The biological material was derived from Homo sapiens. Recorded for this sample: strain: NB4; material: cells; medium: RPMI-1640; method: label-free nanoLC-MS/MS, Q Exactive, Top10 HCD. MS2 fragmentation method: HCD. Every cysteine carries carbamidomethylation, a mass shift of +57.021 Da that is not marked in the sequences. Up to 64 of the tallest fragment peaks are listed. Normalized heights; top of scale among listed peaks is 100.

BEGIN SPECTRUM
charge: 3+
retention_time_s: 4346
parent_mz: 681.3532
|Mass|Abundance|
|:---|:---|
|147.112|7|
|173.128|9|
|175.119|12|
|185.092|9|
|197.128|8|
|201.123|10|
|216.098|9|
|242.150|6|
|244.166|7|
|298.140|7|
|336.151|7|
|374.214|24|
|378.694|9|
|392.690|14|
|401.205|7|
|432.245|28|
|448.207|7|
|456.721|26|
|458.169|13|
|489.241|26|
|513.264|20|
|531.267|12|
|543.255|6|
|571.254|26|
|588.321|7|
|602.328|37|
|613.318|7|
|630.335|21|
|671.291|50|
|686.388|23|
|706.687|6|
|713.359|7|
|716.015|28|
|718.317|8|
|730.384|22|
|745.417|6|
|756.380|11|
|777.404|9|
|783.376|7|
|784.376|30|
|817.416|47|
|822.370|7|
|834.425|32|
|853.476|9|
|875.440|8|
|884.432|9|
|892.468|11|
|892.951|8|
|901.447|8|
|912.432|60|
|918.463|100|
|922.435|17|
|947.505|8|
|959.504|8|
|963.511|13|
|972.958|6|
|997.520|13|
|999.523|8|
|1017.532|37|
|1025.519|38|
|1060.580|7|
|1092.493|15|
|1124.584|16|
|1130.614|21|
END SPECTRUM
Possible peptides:
* DGRPMNIQLVTSQIDAQR (0.99)
PTMs: none | Molecular formula: C84H144N28O29S | Intensity explained: 65% | Backbone bonds with an ion: 11 of 17 | Protein: THO complex subunit 4 (ALYREF, Q86V81) | Protein positions: 172-189 | Measured neutral mass: 2041.038 Da | Residues the ladder does not order: D1-N6, A16-Q17
Ion assignments: 918.463 = y8, 912.432 = b8, 671.291 = b6, 817.416 = y7, 1025.519 = b9, 1017.532 = y9, 602.328 = y5, 784.376 = b7, 489.241 = y4, 456.721 = b8^2, 374.214 = y3, 686.388 = y12^2, 730.384 = y6, 1130.614 = y10, 513.264 = b9^2, 1124.584 = b10, 392.690 = b7^2, 997.520 = a9, 175.119 = y1, 756.380 = a7, 201.123 = int VT, 216.098 = int SQ, 777.404 = b14^2, 173.128 = int VT-CO, 999.523 = y9-H2O, 613.318 = b11^2, 448.207 = b8-NH3^2, 336.151 = b6^2, 713.359 = y6-NH3, 242.150 = int IQ